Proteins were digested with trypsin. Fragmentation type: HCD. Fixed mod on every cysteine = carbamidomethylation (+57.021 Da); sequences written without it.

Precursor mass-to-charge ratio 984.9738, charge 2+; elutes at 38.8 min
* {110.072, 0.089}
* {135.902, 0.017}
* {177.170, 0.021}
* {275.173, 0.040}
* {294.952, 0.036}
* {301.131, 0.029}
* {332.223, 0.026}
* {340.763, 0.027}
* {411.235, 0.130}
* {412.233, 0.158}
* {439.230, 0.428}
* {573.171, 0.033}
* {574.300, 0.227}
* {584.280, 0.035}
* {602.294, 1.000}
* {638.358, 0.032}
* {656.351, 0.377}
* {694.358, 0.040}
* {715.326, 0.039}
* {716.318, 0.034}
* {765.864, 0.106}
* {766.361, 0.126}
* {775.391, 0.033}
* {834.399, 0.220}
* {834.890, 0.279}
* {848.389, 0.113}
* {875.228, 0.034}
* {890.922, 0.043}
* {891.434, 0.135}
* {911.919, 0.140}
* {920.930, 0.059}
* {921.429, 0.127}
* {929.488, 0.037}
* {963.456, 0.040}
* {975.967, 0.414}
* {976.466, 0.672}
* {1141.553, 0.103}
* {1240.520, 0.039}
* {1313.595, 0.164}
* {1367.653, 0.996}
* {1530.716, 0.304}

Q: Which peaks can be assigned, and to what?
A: 602.294: b5 | 1367.653: y11 | 976.466: parent-NH3^2 | 439.230: b4 | 975.967: parent-H2O^2 | 656.351: y5 | 1530.716: y12 | 574.300: a5 | 834.399: y13^2 | 1313.595: b11 | 412.233: y3 | 911.919: b15^2 | 411.235: a4 | 766.361: y12^2+i | 765.864: y12^2 | 1141.553: y9 | 110.072: imm. H | 890.922: y14^2 | 275.173: y2 | 584.280: b5-H2O | 301.131: int(HY)

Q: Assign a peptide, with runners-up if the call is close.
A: TSLHYPESFNHPFHQK (prob. 99%)